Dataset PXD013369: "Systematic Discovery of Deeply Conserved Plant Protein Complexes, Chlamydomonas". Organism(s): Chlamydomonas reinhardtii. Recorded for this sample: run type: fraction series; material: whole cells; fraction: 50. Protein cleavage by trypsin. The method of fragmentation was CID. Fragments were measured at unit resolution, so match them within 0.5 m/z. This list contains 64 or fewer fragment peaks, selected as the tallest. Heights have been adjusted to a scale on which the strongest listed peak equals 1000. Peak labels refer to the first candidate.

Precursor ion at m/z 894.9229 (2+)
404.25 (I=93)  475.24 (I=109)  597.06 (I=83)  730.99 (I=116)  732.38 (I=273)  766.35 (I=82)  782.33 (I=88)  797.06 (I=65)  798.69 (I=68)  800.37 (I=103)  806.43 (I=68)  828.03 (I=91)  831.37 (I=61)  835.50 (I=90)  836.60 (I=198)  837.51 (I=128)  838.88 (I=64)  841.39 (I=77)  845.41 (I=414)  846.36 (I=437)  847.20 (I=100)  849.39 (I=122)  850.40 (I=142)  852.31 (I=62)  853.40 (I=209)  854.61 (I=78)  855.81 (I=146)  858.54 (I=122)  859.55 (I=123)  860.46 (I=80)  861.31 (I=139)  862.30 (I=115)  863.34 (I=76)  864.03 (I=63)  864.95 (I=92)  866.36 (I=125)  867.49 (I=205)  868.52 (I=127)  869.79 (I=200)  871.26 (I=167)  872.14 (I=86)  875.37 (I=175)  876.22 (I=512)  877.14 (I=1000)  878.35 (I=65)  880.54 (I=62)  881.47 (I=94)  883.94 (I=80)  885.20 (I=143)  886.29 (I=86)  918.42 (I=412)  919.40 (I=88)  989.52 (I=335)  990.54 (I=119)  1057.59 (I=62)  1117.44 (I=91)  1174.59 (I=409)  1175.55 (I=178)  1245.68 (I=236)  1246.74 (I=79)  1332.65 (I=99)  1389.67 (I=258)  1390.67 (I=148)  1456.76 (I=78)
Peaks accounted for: y10 at 918.42, y13 at 1174.59, y11 at 989.52, y8 at 732.38, y16 at 1389.67, y14 at 1245.68, b11-H2O at 853.40, y13 M+1 at 1175.55, b11 at 871.26, y16 M+1 at 1390.67, y9 at 861.31, y11 M+1 at 990.54, y17^2+ at 730.99, y5 at 475.24, b10 at 800.37, y15 at 1332.65, y4 at 404.25, y12 at 1117.44, b10-H2O at 782.33, y10 M+1 at 919.40, b11 M+1 at 872.14, y18^2+ at 766.35, y14 M+1 at 1246.74, b18 at 1456.76, b13 at 1057.59
Proposed peptide: EGAAAGSAGQAGEGSLAAGEK
Reliability: very strong
Formula: C71H117N23O31
Calculated monoisotopic mass: 1787.8286 Da
Explained intensity: 40%
Protein: Uncharacterized protein (CHLRE_06g268450v5, A0A2K3DN52)
Position in protein: 470-490
Taxon: Chlamydomonas reinhardtii
Observed mass: 1787.831 Da
Stretches of unproven order: E1-A3, G14-L16, G19-K21